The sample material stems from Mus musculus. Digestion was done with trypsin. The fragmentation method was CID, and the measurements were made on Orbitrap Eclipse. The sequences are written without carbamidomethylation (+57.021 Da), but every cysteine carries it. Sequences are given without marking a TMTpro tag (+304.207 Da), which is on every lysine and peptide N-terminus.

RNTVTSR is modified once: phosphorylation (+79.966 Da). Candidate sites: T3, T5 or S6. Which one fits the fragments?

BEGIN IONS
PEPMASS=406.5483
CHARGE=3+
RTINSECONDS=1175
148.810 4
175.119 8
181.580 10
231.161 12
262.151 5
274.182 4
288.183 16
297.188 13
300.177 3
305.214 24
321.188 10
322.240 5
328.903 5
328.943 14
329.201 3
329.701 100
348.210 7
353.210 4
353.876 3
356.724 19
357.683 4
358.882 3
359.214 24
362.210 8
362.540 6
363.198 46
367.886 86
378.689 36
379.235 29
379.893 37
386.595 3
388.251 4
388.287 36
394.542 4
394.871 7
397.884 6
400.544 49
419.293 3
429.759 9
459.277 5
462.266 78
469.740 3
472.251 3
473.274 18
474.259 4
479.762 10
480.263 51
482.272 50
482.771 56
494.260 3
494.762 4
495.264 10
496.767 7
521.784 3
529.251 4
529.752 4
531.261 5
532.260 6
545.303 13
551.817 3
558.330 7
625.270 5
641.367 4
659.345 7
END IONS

The modification is assigned to T3: RNT[+79.9663]VTSR. Ion(s) y3 at 363.198, b3^2 at 378.689 and y4 at 462.266: match for T3, no match for T5. Evidence: y3 at 363.198, b3^2 at 378.689 and y4 at 462.266. Fits T3. Does not fit S6.

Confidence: near certain
Peak identities:
  329.70 b3-H3PO4^2
  462.27 y4
  400.54 parent-H2O^3
  363.20 y3
  378.69 b3^2
  379.24 b4-H3PO4^2
  305.21 whole tag
  473.27 b6-H3PO4^2
  288.18 b2^2
  545.30 y5-H3PO4
  231.16 b1^2
  429.76 b5-H3PO4^2
  175.12 y1
  659.35 y6-H3PO4
  558.33 b2-NH3
  625.27 y5-H2O
  262.15 y2
  469.74 b5-H2O^2